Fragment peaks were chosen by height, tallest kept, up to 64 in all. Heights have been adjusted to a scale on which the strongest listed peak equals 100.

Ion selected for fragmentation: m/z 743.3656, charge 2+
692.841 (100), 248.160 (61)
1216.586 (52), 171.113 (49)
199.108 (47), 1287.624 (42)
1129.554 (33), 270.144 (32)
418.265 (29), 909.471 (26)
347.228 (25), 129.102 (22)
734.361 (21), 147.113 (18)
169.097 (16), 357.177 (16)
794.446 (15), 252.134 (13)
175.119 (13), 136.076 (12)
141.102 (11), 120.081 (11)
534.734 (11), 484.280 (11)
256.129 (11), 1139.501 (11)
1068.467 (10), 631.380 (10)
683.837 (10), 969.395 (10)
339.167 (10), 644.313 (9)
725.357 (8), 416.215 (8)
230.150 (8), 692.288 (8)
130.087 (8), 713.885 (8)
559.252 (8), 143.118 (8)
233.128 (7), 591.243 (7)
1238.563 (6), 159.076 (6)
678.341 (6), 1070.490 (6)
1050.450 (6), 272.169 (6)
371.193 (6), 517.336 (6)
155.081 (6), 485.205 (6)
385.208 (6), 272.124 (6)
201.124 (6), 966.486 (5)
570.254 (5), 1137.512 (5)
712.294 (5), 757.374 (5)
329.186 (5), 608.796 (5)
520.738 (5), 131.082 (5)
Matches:
* TPASYD(cam)YNVAVTK (prob. 0.50)
* another sequence or form (prob. 0.50)
Observed mass: 1484.717 Da
Peaks accounted for:
  147.11 y1
  248.16 y2
  347.23 y3
  418.27 y4
  517.34 y5
  631.38 y6
  794.45 y7
  966.49 y8
  1129.55 y9
  1216.59 y10
  608.80 y10++
  1287.62 y11
  644.31 y11++
  692.84 y12++
  199.11 b2
  270.14 b3
  357.18 b4
  692.29 b6
  969.40 b8
  1068.47 b9
  1139.50 b10
  1238.56 b11
  129.10 y1-H2O
  130.09 y1-NH3
  230.15 y2-H2O
  683.84 y12-H2O++
  252.13 b3-H2O
  339.17 b4-H2O
  1050.45 b9-H2O
  171.11 a2
  734.36 precursor-H2O++
  131.08 internal AS-CO
  141.10 internal PA-CO
  159.08 internal AS
  169.10 internal PA
  201.12 internal VT
  256.13 internal PAS
  591.24 internal PASYD(cam)
  136.08 imm Y

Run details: Digestion was done with trypsin. These are HCD spectra acquired on Q Exactive.